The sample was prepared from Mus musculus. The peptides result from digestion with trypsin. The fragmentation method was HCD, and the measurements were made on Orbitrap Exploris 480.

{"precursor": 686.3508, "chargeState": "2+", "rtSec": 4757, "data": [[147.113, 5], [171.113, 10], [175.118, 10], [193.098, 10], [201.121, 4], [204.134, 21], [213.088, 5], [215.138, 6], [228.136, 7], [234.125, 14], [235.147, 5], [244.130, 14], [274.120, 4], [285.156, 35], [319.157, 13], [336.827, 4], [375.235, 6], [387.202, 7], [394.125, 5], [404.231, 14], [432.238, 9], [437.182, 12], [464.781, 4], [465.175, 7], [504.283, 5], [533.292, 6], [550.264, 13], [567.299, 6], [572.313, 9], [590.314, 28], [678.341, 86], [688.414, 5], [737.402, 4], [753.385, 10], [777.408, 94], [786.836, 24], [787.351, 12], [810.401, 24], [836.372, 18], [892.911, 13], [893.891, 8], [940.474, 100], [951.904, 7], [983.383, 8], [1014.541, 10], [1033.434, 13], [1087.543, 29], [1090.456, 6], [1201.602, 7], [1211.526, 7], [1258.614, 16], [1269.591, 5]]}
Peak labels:
| m/z | ion |
|---|---|
| 171.113 | b2 |
| 175.118 | y1 |
| 285.156 | b3 |
| 375.235 | y3 |
| 504.283 | y4 |
| 678.341 | y6 |
| 777.408 | y7 |
| 940.474 | y8 |
| 1087.543 | y9 |
| 1201.602 | y10 |
| 1258.614 | y11 |
Hits:
  LGNFYVSSESIR, probability 0.99
Modified residues: none
Formula: C61H94N16O20
Protein match: Phosphoinositide 3-kinase adapter protein 1 (Pik3ap1, Q9EQ32)
Location: 566-577
Precursor neutral mass: 1370.687 Da